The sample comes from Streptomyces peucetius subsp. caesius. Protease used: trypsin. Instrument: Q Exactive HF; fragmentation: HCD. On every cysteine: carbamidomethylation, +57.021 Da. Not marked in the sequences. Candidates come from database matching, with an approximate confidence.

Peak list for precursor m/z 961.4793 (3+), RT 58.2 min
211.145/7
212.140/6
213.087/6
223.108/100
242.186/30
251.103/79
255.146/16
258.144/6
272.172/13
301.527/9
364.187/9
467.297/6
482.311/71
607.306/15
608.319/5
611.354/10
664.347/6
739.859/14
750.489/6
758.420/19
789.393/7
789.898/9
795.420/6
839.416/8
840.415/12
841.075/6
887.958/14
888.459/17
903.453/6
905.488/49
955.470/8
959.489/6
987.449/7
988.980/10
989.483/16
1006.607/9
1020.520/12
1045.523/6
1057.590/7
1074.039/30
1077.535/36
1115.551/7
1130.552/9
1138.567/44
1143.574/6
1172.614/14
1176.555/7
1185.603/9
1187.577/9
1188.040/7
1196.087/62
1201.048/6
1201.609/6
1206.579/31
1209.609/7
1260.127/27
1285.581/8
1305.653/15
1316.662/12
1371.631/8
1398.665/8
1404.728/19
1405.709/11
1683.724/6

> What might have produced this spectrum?
SYLKDEGLSDRVDVVEGDFFEPLPR
Estimated probability: 99%
Could also be: none close

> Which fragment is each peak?
223.108 a2, 251.103 b2, 482.311 y4, 1196.087 y21++, 905.488 y7, 1138.567 y20++, 1077.535 y9, 1206.579 y10, 1074.039 y19++, 242.186 int(LK), 1260.127 y22++, 1404.728 y12, 758.420 y6, 888.459 b8-H2O, 255.146 y2-NH3, 989.483 b18++, 607.306 b5, 1305.653 y11, 887.958 y15++, 739.859 b13++, 272.172 y2, 1316.662 y23++, 1020.520 y8, 840.415 y22+++, 988.980 y17++, 611.354 y5, 789.898 b14++ iso1, 364.187 b3, 1187.577 y21-NH3++, 955.470 precursor-H2O+++, 789.393 b14++, 211.145 int(PL), 1201.048 b21++, 1045.523 y18++, 903.453 b16++, 258.144 int(GLS)